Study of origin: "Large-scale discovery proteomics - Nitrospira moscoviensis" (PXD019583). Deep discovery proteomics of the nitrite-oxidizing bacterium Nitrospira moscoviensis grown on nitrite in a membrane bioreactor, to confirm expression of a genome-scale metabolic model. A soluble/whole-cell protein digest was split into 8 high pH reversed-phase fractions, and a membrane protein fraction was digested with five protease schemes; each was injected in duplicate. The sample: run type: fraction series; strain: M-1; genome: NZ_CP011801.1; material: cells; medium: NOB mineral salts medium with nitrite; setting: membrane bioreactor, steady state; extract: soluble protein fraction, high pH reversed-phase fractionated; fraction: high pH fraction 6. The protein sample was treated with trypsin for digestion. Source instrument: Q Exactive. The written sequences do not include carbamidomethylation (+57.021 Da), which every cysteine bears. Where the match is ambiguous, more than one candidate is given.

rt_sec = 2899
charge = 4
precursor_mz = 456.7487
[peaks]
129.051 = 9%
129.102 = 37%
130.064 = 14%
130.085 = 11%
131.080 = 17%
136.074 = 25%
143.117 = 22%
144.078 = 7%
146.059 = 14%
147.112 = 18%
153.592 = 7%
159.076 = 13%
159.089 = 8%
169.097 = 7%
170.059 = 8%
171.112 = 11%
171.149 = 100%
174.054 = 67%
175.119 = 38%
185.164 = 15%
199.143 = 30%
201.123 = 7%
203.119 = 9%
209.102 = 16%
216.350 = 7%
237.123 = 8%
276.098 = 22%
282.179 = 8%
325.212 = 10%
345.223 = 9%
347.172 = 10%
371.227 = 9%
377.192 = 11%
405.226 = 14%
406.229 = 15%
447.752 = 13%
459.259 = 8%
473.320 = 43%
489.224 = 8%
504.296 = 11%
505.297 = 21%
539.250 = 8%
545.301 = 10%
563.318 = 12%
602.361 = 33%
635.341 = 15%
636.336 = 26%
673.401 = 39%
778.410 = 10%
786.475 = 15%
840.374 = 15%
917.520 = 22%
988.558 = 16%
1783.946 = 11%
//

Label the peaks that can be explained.
171.15 a2, 473.32 y4, 673.40 y6, 129.10 y1-H2O, 602.36 y5, 199.14 b2, 917.52 y8, 147.11 y1, 988.56 y9, 786.48 y7, 563.32 y10²⁺, 130.09 y1-NH3, 459.26 y8²⁺

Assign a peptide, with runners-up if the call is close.
VVASDLNHAMLAEGLRK
Estimated probability: 99%

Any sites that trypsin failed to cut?
Missed cleavage count: 1; located after R16.

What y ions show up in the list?
y1, y4, y5, y6, y7, y8, y9 and y10.